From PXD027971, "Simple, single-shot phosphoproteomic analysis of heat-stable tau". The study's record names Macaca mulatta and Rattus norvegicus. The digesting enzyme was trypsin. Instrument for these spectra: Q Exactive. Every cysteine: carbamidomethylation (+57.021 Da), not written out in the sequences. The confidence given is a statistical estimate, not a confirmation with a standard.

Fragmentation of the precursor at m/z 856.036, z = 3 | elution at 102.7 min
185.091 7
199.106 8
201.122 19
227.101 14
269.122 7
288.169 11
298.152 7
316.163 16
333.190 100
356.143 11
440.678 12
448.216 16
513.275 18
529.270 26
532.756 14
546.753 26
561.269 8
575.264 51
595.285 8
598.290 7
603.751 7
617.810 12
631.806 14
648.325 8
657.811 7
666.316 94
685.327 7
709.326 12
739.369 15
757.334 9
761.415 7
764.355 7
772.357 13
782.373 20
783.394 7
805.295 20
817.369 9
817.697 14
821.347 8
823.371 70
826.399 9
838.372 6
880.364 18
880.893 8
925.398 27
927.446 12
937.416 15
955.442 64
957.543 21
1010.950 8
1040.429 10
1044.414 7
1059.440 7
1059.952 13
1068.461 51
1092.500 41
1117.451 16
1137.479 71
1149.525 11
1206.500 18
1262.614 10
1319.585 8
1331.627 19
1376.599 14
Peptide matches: {"DIQRPESEHGLS[Phospho]PDSENFDWK": "confident"}
Modifications: phosphorylation on S12
Molecular formula: C107H157N30O42P
Explained intensity: 75%
Protein's organism: Rattus norvegicus
Stretches of unproven order: D1-R4, P5-E6, W20-K21
What each peak is:
internal PE-CO	199.106
a2+	201.122
internal PE	227.101
y2-NH3+	316.163
y2+	333.190
y3+	448.216
b4+	513.275
b9++	546.753
b10++	575.264
y4+	595.285
y10-H3PO4++	603.751
b11++	631.806
b12-H3PO4++	666.316
y5+	709.326
b6+	739.369
y13-H3PO4++	757.334
b14-H3PO4++	772.357
b14++	821.347
precursor-H3PO4+++	823.371
b7+	826.399
y6+	838.372
y7+	925.398
a8+	927.446
b17-H3PO4++	937.416
b8+	955.442
b18-H3PO4++	1010.950
y8+	1040.429
b19-H3PO4++	1068.461
b9+	1092.500
b19++	1117.451
y9+	1137.479
b10+	1149.525
y10-H3PO4+	1206.500
b11+	1262.614
y11-H3PO4+	1319.585
b12-H3PO4+	1331.627
y12-H3PO4+	1376.599